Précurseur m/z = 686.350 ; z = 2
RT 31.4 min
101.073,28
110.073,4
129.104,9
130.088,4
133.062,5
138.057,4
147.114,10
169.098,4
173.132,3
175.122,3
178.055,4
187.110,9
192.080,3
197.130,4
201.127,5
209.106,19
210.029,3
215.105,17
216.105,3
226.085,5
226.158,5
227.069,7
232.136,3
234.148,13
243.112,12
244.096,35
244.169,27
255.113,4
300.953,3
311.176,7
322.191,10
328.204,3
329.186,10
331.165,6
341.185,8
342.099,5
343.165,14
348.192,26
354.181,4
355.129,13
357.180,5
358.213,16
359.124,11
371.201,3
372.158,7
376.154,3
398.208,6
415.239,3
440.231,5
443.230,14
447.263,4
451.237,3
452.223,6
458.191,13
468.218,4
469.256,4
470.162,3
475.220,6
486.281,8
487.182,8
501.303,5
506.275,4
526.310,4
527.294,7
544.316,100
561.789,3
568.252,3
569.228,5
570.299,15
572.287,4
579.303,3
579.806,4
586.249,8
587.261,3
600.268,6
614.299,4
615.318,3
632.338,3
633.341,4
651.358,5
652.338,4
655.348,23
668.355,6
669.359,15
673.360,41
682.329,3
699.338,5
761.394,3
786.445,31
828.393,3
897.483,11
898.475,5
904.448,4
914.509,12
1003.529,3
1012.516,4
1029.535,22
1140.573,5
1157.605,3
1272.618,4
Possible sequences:
1) VDQDQIEPVNSK | 0.99
Modified residues: none | Share of listed intensity explained: 61% | Cleavages seen: 11 of 11 | Observed mass: 1370.685 Da | Order taken from the database: none
Labelled peaks: {"immonium Q": 101.073, "y1-H2O": 129.104, "y1-NH3": 130.088, "y1": 147.114, "a2": 187.110, "int. PV": 197.130, "b2": 215.105, "y2": 234.148, "int. DQ": 244.096, "int. PVN": 311.176, "y3-NH3": 331.165, "b3": 343.165, "y3": 348.192, "int. DQI": 357.180, "int. DQD": 359.124, "int. QDQ": 372.158, "int. PVNS": 398.208, "y4": 447.263, "b4": 458.191, "int. DQDQ": 487.182, "y5-H2O": 526.310, "y5-NH3": 527.294, "y5": 544.316, "b5-NH3": 569.228, "y10-H2O²⁺": 570.299, "y10²⁺": 579.303, "y10²⁺ M+1": 579.806, "b5": 586.249, "y6-H2O": 655.348, "y6": 673.360, "b6": 699.338, "y7": 786.445, "b7": 828.393, "y8-NH3": 897.483, "y8": 914.509, "y9-NH3": 1012.516, "y9": 1029.535, "y10-NH3": 1140.573, "y10": 1157.605, "y11": 1272.618}

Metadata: Recorded for this sample: material: bacterial cells; medium: meat simulation medium; time: exponential growth phase. Cleaved with trypsin. Instrument: Q Exactive HF-X; fragmentation: HCD.